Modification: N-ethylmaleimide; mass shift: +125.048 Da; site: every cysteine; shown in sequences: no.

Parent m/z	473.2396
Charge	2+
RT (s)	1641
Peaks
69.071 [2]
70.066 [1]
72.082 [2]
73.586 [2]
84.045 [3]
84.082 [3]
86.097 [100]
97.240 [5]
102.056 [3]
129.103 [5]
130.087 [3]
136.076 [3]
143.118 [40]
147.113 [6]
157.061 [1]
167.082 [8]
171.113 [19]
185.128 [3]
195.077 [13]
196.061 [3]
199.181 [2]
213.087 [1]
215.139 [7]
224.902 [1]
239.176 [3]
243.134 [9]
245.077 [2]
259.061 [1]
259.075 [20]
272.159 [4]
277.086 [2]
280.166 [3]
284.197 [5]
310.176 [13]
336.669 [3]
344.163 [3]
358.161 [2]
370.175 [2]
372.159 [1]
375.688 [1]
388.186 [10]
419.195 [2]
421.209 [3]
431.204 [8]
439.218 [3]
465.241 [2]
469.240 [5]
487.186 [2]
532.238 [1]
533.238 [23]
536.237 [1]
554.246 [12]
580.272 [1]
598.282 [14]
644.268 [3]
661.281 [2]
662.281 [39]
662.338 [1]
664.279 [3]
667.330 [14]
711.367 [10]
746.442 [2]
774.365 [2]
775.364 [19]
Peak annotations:
86.097	immonium L/I
143.118	a2
662.281	y5
533.238	y4
775.364	y6
171.113	b2
598.282	y5-CH4SO
388.186	y6++
711.367	y6-CH4SO
243.134	internal IE
215.139	internal IE-CO
284.197	b3
469.240	y4-CH4SO
272.159	y2
84.045	immonium E-H2O
102.056	immonium E
644.268	y5-H2O
185.128	y1
419.195	y3
Leading candidate: GLIENM(ox)SR(+10)
Probability correct: 99%
Modifications: oxidation on M6 and a heavy SILAC label on R8 | Elemental formula: C31[13C]6H66N8[15N]4O14S | Cleavages seen: 6 of 7 | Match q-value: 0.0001 | Protein's organism: Drosophila melanogaster

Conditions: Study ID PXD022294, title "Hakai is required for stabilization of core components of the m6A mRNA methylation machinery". Taxonomy: Drosophila melanogaster. Recorded for this sample: strain: S2R+; material: cells; silac mix: Hakai knockdown (heavy) vs lacZ control knockdown (light), forward. The sample was digested using trypsin. Recorded with HCD fragmentation (instrument: Q Exactive Plus).